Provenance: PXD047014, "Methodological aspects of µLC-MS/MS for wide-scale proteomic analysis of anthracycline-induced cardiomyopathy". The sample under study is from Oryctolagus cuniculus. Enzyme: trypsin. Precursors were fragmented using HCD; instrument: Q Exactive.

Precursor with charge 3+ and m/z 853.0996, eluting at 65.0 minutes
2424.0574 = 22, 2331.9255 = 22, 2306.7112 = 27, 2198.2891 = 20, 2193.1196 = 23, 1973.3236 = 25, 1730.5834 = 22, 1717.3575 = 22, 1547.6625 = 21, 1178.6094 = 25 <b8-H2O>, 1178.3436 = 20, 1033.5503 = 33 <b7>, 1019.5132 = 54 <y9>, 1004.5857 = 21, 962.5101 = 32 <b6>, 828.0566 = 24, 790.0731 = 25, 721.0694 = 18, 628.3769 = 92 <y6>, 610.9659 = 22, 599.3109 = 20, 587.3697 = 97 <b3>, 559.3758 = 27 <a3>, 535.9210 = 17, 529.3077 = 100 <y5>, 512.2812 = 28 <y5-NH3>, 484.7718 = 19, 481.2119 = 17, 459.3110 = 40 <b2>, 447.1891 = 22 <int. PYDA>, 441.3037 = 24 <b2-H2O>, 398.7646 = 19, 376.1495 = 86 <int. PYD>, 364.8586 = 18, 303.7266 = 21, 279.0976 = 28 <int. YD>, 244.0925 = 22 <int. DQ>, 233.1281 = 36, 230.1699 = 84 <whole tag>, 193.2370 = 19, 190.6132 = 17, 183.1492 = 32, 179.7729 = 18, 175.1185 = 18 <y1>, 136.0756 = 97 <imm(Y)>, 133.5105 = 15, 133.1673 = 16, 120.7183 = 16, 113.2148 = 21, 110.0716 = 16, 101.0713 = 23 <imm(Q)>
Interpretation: K(tmt)TQPYDAYDQVEFDVPIGSR [0.85]; or something else [0.15]
Calculated mass: 2556.2699 Da
Mass error: +2.8 ppm
Bond coverage: 8 of 19
Protein: NADH dehydrogenase [ubiquinone] iron-sulfur protein 2, mitochondrial (NDUFS2, G1T5J9)
Precursor neutral mass: 2556.277 Da